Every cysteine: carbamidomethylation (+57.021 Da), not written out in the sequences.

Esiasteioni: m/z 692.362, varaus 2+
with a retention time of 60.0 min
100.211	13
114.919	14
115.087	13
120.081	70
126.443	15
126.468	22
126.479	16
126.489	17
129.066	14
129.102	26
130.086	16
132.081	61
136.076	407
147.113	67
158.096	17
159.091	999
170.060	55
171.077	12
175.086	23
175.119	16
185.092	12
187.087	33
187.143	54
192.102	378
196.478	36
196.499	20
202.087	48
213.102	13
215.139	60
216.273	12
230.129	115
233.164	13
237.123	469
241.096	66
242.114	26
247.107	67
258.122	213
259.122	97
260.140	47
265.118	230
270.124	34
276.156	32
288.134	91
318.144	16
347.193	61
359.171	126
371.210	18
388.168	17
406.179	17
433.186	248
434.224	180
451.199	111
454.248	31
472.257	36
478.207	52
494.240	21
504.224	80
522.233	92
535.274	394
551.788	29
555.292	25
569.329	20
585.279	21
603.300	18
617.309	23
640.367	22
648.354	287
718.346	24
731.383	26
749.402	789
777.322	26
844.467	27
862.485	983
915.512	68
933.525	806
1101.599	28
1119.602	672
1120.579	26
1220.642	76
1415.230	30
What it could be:
  YTWALTITSAEK [99%]
Modified residues: none | Monoisotopic mass: 1382.7082 Da | Backbone bonds with an ion: 11 of 11 | From protein: GmrSD restriction endonucleases C-terminal domain-containing protein (SMACR_07854, A0A8S8ZGZ0) | Species: Sordaria macrospora | Order not shown by the fragments: none
Fragment matches: y1-H2O (129.102); y1-NH3 (130.086); immonium Y (136.076); y1 (147.113); immonium W (159.091); internal LT-CO (187.143); internal LT (215.139); internal WA-CO (230.129); a2 (237.123); b2-H2O (247.107); internal WA (258.122); internal TW-CO (260.140); b2 (265.118); internal TW-H2O (270.124); y2 (276.156); internal TW (288.134); y3 (347.193); internal TWA (359.171); internal WAL (371.210); b3-H2O (433.186); y4 (434.224); b3 (451.199); internal TWAL (472.257); a4 (494.240); b4-H2O (504.224); b4 (522.233); y5 (535.274); y10-NH3++ (551.788); b5-H2O (617.309); y6 (648.354); b6-H2O (718.346); y7-H2O (731.383); y7 (749.402); y8-H2O (844.467); y8 (862.485); y9-H2O (915.512); y9 (933.525); y10-H2O (1101.599); y10 (1119.602); y11 (1220.642)

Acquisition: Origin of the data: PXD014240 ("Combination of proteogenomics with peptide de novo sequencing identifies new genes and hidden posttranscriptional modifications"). This sample is of Sordaria macrospora origin. Sample conditions: strain: R19027 (wild type); genotype: wild type; genome: PRJNA391581; material: mycelium; time: 7 days; medium: BMM liquid medium; method: trypsin digestion, pH 8. Peptides were generated by digestion with trypsin.